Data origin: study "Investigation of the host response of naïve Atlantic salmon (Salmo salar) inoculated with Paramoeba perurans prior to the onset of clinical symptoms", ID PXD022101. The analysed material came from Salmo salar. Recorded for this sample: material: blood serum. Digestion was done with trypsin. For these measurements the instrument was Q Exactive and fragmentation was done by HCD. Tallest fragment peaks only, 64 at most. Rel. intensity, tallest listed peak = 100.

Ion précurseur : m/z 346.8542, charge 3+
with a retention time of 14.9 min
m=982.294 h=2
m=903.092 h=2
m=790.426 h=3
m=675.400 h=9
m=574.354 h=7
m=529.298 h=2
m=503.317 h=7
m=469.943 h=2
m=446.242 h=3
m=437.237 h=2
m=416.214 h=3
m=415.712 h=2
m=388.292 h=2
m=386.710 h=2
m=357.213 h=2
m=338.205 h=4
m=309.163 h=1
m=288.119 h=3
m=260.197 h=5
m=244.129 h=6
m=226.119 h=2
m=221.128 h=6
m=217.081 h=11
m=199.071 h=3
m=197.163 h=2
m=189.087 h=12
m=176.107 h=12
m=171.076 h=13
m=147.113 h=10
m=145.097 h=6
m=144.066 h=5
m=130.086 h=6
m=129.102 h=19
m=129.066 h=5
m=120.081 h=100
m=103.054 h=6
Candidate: FTDTADKIK
Conf.: high, 99%
Other possibilities: none
Molecular formula: C46H75N11O16 | Theoretical neutral mass: 1037.5393 Da | Error: +1.4 ppm | Share of listed intensity explained: 78% | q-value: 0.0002 | Precursor neutral mass: 1037.541 Da | Residues the ladder does not order: none
Marked peaks:
120.081: F immonium
129.102: y1-18
130.086: y1-17
147.113: y1
189.087: int. TD-28
199.071: int. TD-18
217.081: int. TD
221.128: a2
244.129: int. DK
260.197: y2
288.119: int. DTA
338.205: y6(2+)
357.213: int. DKI
386.710: y7-18(2+)
388.292: y3
416.214: int. TADK
437.237: y8-18(2+)
446.242: y8(2+)
503.317: y4
574.354: y5
675.400: y6
790.426: y7